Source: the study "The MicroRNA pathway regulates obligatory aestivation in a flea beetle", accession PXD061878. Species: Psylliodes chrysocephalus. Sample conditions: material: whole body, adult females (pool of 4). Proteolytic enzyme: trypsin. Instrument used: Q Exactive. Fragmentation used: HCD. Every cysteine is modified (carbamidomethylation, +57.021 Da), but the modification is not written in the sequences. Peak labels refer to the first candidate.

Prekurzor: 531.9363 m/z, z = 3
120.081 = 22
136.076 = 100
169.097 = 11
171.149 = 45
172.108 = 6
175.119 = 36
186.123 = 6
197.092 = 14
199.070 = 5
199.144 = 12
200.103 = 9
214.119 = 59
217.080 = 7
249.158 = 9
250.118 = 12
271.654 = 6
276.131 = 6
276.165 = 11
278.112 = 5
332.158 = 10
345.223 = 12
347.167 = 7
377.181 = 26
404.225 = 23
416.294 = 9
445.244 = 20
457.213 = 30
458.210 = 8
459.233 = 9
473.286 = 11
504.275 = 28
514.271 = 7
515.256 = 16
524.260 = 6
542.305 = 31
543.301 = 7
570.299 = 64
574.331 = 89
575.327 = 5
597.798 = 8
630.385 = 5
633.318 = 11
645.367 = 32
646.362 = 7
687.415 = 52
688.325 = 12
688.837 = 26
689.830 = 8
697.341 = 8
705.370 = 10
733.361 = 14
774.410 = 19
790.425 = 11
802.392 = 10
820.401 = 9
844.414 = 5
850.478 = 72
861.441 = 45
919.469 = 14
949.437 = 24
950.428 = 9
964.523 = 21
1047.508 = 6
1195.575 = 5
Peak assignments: imm(Y) = 136.076, y1 = 175.119, y2 = 276.165, y3 = 404.225, b4 = 457.213, y4-H2O = 514.271, y4-NH3 = 515.256, a5 = 542.305, b5 = 570.299, y5 = 645.367, a6 = 705.370, b6 = 733.361, y6 = 774.410, b7 = 820.401, y7-NH3 = 844.414, y7 = 861.441, b8 = 949.437
What it could be:
1. DRANIYSELQQTR: 99%
PTMs: none; Backbone bonds with an ion: 8 of 12
Likely also present: VNYITQGLR [z=2] - b2 = 214.119, y3 = 345.223, b3 = 377.181, y5 = 574.331, y6 = 687.415, y7 = 850.478, y8 = 964.523